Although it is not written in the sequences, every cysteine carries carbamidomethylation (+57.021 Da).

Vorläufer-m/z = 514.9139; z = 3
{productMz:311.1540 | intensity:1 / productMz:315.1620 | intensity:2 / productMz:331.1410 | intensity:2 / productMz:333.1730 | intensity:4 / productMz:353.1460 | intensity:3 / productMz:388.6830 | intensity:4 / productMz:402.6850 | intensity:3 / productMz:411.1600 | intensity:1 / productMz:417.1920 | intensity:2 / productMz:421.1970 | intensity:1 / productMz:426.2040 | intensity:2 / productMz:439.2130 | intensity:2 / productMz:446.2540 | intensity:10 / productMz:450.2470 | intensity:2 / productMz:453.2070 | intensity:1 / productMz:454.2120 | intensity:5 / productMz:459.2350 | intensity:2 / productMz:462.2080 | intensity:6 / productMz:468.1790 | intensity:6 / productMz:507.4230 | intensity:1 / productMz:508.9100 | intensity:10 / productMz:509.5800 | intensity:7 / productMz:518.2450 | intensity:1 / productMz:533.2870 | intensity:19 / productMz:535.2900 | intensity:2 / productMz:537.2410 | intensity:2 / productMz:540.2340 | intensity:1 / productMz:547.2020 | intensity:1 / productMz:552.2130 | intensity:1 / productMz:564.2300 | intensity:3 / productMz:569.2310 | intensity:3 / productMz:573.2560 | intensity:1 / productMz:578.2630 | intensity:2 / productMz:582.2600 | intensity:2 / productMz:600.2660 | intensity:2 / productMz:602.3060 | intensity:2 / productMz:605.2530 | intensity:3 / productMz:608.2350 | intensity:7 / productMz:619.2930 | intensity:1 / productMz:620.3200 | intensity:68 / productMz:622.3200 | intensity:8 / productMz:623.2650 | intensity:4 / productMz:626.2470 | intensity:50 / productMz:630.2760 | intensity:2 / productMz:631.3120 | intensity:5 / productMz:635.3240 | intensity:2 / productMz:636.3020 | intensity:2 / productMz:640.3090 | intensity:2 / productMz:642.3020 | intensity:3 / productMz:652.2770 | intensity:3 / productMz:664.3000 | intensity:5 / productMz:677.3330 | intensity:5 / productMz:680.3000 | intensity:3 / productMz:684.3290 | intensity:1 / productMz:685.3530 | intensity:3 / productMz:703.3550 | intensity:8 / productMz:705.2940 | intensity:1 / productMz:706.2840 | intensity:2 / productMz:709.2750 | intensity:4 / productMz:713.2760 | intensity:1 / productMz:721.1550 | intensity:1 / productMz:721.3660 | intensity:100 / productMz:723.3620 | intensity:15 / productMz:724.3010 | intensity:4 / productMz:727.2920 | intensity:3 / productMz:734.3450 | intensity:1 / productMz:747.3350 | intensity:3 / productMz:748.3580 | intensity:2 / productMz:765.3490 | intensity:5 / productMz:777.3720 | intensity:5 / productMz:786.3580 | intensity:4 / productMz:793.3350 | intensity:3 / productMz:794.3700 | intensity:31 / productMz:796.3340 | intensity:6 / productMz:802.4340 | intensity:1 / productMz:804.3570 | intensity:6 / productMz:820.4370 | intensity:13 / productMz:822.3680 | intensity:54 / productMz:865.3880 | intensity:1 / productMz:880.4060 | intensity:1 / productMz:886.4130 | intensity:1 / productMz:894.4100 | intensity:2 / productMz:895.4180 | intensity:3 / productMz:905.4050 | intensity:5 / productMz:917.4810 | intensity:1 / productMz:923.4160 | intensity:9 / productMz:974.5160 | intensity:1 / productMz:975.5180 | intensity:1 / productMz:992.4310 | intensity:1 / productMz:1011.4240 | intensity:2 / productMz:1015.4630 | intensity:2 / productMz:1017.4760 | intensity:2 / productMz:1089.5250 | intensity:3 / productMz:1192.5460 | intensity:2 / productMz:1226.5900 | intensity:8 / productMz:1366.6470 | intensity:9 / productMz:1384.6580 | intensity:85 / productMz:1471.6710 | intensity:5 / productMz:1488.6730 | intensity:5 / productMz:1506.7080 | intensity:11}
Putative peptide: GTSAHDGPVTSSLEGK
Estimated probability: 0.99
Modifications: none | Calculated mass: 1541.7322 Da | Error: -8.0 ppm | Backbone bonds with an ion: 11 of 15 | From protein: Mitochondrial outer membrane protein porin (PDIGIT_LOCUS11759, A0A9W4XNQ1) | Protein's organism: Periconia digitata | Order not fixed by the main ion series: G1-T2, S3-A4, E14-K16
Interpreted peaks: 315.1620 is y3-H2O+, 333.1730 is y3+, 353.1460 is b8-H2O++, 402.6850 is b9-H2O++, 411.1600 is internal-SAHD, 417.1920 is internal-SSLE, 446.2540 is y4+, 450.2470 is y9-H2O++, 453.2070 is b10-H2O++, 462.2080 is b10++, 508.9100 is parent-H2O+++, 533.2870 is y5+, 540.2340 is b12-H2O++, 569.2310 is b6+, 602.3060 is y6-H2O+, 608.2350 is b7-H2O+, 620.3200 is y6+, 626.2470 is b7+, 640.3090 is y13-H2O++, 684.3290 is y14-NH3++, 703.3550 is y7-H2O+, 705.2940 is b8-H2O+, 721.3660 is y7+, 734.3450 is y15-H2O++, 794.3700 is a9+, 802.4340 is y8-H2O+, 804.3570 is b9-H2O+, 820.4370 is y8+, 822.3680 is b9+, 895.4180 is a10+, 905.4050 is b10-H2O+, 917.4810 is y9+, 923.4160 is b10+, 974.5160 is y10+, 975.5180 is y10+ iso1, 992.4310 is b11-H2O+, 1089.5250 is y11+, 1192.5460 is b13-H2O+, 1226.5900 is y12+, 1366.6470 is y14-H2O+, 1384.6580 is y14+

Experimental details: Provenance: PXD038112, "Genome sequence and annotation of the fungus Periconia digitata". The biological source of the sample is Periconia digitata. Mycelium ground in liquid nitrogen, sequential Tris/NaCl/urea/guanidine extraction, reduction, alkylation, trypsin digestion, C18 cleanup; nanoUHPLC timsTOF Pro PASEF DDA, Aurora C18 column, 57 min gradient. The proteins underwent trypsin digestion. MS/MS acquired on timsTOF Pro.